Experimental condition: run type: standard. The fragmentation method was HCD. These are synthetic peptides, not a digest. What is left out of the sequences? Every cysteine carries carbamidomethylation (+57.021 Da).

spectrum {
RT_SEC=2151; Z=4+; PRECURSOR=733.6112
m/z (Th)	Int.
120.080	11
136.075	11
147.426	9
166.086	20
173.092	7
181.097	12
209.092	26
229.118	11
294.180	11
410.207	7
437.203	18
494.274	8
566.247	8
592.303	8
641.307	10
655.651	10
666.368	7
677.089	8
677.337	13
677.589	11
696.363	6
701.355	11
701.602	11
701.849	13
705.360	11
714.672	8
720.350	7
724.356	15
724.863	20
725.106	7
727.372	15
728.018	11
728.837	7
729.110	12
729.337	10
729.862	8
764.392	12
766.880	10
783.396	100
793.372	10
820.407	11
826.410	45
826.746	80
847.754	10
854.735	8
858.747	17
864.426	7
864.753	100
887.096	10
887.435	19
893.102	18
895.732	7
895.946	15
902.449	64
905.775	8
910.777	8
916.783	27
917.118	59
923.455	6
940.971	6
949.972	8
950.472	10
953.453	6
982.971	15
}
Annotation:
y1 +F	166.086
y17(2+)	982.971
y17(3+)	655.651
y20(3+) +GLR	764.392
y21(3+) +G	783.396
y22(3+) +E	826.410
y23(3+) +D	864.753
y24(3+) +L	902.449
y24(4+)	677.089
y25(4+) +P	701.355
b2-H2O	209.092
b4-H2O	437.203
b5-H2O	566.247
b8-H2O	793.372
precursor-H2O(4+)	729.110
internal LD	229.118
imm. F	120.080
y24(4+) M+1	677.337
y24(4+) M+2	677.589
y25(4+) M+1	701.602
y25(4+) M+2	701.849
y22(3+) M+1	826.746
Proposed sequence: EPLDEGGLRPPPPRPRPLPCSCESAF - 90%
Molecular formula: C127H199N37O39S2
Calculated mass: 2930.4167 Da
Share of listed intensity explained: 56%
Bond coverage: 8 of 25
Neutral mass: 2930.416 Da
Order not shown by the fragments: G7-R9, P10-A25